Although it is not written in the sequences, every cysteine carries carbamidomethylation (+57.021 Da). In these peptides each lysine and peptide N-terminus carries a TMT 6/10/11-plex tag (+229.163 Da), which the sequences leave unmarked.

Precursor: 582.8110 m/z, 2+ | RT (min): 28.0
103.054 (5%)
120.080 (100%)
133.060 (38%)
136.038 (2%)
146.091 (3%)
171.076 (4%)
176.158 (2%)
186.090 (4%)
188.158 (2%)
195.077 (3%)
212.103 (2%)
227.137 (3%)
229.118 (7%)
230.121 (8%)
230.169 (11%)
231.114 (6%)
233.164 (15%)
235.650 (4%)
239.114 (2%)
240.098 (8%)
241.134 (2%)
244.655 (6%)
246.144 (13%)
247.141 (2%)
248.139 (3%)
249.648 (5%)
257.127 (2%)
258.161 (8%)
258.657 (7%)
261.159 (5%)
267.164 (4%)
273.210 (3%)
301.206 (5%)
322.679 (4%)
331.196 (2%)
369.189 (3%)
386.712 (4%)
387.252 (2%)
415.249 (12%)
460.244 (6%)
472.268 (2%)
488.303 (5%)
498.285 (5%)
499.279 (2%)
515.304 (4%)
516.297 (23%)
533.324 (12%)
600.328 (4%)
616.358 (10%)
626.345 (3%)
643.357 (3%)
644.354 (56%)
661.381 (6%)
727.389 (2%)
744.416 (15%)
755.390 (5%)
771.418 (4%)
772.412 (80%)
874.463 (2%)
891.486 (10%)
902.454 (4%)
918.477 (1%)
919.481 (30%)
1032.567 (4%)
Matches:
1. ANTQQFLN	99%
Precursor error: -5.4 ppm
Bonds covered: 7 of 7
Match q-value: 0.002
Neutral mass: 1163.607 Da
Order taken from the database: none
Identified fragments: F immonium = 120.080, b5 = 772.412, b4 = 644.354, y1 = 133.060, b6 = 919.481, b3 = 516.297, FL-CO internal = 233.164, a5 = 744.416, y2 = 246.144, b2 = 415.249, intact tag = 230.169, a4 = 616.358, a6 = 891.486, y2-NH3 = 229.118, FL internal = 261.159, b1 = 301.206, b5-NH3 = 755.390, b3-H2O = 498.285, a3 = 488.303, b6-NH3 = 902.454, b7 = 1032.567, b4-H2O = 626.345, a1 = 273.210, a2 = 387.252

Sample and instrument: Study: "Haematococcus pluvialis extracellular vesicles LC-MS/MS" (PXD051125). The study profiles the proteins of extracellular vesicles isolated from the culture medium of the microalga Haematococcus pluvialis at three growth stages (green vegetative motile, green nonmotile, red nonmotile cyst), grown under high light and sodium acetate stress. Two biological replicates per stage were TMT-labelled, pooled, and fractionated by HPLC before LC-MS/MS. The sample: organism: Haematococcus pluvialis; material: extracellular vesicles from culture medium; treatment: high light (350 µmol/m2/s) and sodium acetate (45 mM) stress; extract: exosome protein extraction kit, tryptic peptides; method: TMT labelling, HPLC fractionation, LC-MS/MS. Digestion: trypsin.